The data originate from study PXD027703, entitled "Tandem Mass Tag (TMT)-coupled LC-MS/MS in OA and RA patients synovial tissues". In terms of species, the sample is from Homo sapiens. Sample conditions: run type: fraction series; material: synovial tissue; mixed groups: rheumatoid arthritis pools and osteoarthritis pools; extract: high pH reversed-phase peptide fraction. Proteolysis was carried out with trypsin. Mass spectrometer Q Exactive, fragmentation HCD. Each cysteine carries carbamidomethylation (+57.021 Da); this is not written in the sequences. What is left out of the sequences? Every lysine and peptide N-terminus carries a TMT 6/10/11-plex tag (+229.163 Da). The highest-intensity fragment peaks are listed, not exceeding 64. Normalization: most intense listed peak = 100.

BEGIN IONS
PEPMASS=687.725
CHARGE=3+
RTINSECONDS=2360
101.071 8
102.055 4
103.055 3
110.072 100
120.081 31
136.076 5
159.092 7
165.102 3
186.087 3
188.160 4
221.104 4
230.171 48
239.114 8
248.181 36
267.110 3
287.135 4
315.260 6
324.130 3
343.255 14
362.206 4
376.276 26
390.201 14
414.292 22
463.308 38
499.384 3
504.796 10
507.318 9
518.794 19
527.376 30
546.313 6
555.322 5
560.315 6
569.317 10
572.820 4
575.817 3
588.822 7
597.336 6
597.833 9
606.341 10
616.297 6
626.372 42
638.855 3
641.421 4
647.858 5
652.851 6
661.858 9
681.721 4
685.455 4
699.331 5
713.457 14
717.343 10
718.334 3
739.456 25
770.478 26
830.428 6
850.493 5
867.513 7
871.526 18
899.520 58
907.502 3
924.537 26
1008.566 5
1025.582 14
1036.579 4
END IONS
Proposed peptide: LALWGEHTGQLYSK
ID confidence: secure
Chemical formula: C90[13C]8H151N21[15N]2O25 | Calculated mass: 2060.1461 Da | Bonds covered: 13 of 13 | Protein: Apolipoprotein B-100 (APOB, P04114) | Protein positions: 1917-1930 | Protein's organism: Homo sapiens | Order not fixed by the main ion series: none
Peak assignments: imm(H) at 110.072 | b6+ at 899.520 | tag ion at 230.171 | y3+ at 626.372 | y2+ at 463.308 | b3+ at 527.376 | y1+ at 376.276 | y6+ at 924.537 | b5+ at 770.478 | y4+ at 739.456 | b2+ at 414.292 | b7++ at 518.794 | a6+ at 871.526 | y7+ at 1025.582 | b4+ at 713.457 | b1+ at 343.255 | b8++ at 569.317 | b10++ at 661.858 | b9++ at 597.833 | int(HT) at 239.114 | imm(Q) at 101.071 | imm(W) at 159.092 | y5+ at 867.513 | b9-H2O++ at 588.822 | b10-H2O++ at 652.851 | a1+ at 315.260 | b8-H2O++ at 560.315 | y5-NH3+ at 850.493 | imm(Y) at 136.076 | y7-NH3+ at 1008.566 | prec-H2O+++ at 681.721 | b7+ at 1036.579 | int(TGQ) at 287.135 | imm(E) at 102.055 | y8-H2O++ at 572.820 | int(HT-H2O) at 221.104 | int(EH) at 267.110 | int(GQ) at 186.087 | int(GEH) at 324.130 | a3+ at 499.384 | y6-NH3+ at 907.502